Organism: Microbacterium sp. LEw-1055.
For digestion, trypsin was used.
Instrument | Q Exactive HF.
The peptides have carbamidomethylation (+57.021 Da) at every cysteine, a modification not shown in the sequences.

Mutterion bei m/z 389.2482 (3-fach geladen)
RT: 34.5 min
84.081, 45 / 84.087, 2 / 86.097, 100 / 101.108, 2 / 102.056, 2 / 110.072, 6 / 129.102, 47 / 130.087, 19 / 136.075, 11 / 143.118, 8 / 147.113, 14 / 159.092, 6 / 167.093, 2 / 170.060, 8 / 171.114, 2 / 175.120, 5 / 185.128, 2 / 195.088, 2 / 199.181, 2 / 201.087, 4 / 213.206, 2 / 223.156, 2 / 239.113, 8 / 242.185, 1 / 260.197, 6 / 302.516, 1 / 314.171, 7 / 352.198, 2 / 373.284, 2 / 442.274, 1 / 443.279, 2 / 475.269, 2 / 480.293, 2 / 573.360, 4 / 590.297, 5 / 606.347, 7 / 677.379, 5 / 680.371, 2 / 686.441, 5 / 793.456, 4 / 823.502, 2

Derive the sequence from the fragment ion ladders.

The precursor ion at m/z 389.2482 carries charge 3+, so its neutral mass is 1164.723 Da.

y ladder, starting at 19.018 for water plus a proton, read from the C-terminus:
y1 147.113: +128.095 = K
y2 260.197: +113.084 = L/I
y3 373.284: +113.087 = L/I
y5 573.360: +200.076 = possibly A + E (order not shown)
y6 686.441: +113.081 = L/I
y7 823.502: +137.061 = H
Interval from the last y ion to the full peptide (MH+): 342.23 = an unresolved gap

b ions in order from the N-terminus, measured from a proton (1.007):
b2 242.185: +241.178 = possibly K + L/I (order not shown)
b4 480.293: +238.108 = possibly H + T (order not shown)
b? 793.456: +313.163 = an unresolved gap
Taking water and the last b ion from MH+ leaves 354.26 = an unresolved gap

Joining the ladders at b 242.185 and y 823.502: 101.05 = T

What the steps support is (241.178 Da)THL(200.076 Da)LLK; they leave the rest open. L stands for leucine or isoleucine, which have the same mass.

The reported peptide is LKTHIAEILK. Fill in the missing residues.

241.178 = LK (calculated 241.179)
200.076 = AE (calculated 200.080)
Peptide mass: 1164.723 Da (calculated).

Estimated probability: 99%
Annotated peaks: 84.081 = imm(K-NH3), 86.097 = imm(L/I), 101.108 = imm(K), 102.056 = imm(E), 110.072 = imm(H), 129.102 = y1-H2O, 130.087 = y1-NH3, 147.113 = y1, 185.128 = internal IA, 201.087 = internal AE, 239.113 = internal TH, 242.185 = b2, 260.197 = y2, 314.171 = internal IAE, 352.198 = internal THI, 373.284 = y3, 480.293 = b4, 573.360 = y5, 686.441 = y6, 793.456 = b7, 823.502 = y7